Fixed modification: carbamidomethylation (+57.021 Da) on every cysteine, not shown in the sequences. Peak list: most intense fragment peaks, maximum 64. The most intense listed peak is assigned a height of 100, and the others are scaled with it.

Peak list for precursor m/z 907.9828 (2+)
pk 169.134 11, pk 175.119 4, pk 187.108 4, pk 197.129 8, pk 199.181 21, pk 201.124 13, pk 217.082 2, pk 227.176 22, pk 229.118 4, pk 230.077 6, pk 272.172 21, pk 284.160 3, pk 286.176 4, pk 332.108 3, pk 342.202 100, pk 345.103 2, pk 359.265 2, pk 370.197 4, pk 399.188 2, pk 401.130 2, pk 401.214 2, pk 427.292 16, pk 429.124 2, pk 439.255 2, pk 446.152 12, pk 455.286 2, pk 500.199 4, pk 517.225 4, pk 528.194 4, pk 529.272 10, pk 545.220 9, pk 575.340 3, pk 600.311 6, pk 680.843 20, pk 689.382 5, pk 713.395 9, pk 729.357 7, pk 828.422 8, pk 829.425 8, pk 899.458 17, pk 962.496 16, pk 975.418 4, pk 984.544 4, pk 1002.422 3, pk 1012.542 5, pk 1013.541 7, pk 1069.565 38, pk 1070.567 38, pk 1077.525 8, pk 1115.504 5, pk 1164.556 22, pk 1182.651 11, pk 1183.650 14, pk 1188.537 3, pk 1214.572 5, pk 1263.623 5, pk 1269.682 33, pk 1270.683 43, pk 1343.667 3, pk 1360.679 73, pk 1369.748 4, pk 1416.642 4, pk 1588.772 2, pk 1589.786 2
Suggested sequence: LIDIPVSN[Deamidated]CINSEIVK
How sure: 99%
Competing matches: none
Monoisotopic mass: 1813.9496 Da | Error: +0.8 ppm | Explained intensity: 49%
Labelled peaks:
169.134 int(PV-CO)
187.108 int(VS)
197.129 int(PV)
199.181 a2
201.124 int(ID-CO)
217.082 int(SE)
227.176 b2
229.118 int(ID)
284.160 int(PVS)
342.202 b3
359.265 y3
399.188 int(PVSN[Deamidated])
427.292 a4
439.255 int(IDIP)
455.286 b4
575.340 y5
680.843 y12^2+
689.382 y6
962.496 y8
1077.525 y9
1164.556 y10
1263.623 y11
1360.679 y12

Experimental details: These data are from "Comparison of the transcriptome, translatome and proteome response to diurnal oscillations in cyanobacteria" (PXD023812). Sampled organism(s): Synechocystis sp. PCC 6803 substr. GT-I. Conditions of this sample: strain: PCC 6803 substrain GT-I; material: cells; medium: BG-11; setting: turbidostat photobioreactor, artificial day-night light regime, 7% CO2. Proteins were proteolysed with trypsin. Instrument used: Q Exactive HF. Fragmentation used: HCD.